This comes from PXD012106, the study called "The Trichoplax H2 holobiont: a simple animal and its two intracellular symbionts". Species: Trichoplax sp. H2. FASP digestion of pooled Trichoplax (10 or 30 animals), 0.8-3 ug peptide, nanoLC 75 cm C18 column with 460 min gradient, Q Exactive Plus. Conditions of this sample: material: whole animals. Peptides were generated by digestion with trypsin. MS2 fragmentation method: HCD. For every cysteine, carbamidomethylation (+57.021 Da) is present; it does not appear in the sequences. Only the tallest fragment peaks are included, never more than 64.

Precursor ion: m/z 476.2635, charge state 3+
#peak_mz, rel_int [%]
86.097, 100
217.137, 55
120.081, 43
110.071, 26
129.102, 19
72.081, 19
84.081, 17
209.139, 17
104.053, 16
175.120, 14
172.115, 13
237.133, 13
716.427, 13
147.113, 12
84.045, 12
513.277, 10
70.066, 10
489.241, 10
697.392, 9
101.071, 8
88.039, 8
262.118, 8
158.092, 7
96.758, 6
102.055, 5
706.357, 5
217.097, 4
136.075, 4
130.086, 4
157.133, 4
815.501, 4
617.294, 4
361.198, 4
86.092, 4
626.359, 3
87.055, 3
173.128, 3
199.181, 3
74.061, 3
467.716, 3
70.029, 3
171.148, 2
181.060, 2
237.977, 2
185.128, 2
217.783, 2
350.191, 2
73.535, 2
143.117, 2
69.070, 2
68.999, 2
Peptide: RQVEIALQENAR (confidence 98%)
Modified residues: none | Molecular formula: C59H103N21O20 | Theoretical neutral mass: 1425.7688 Da | From protein: Argininosuccinate synthase (TRIADDRAFT_21771, B3RNC9) | Observed mass: 1425.769 Da | Order taken from the database: R1-E4, E9-A11
What each peak is:
imm. V: 72.081
imm. E-H2O: 84.045
imm. L/I: 86.097
imm. N: 87.055
imm. Q: 101.071
imm. E: 102.055
y1-NH3: 158.092
y1: 175.120
y4: 489.241
b4: 513.277
y5: 617.294
b5: 626.359
b6: 697.392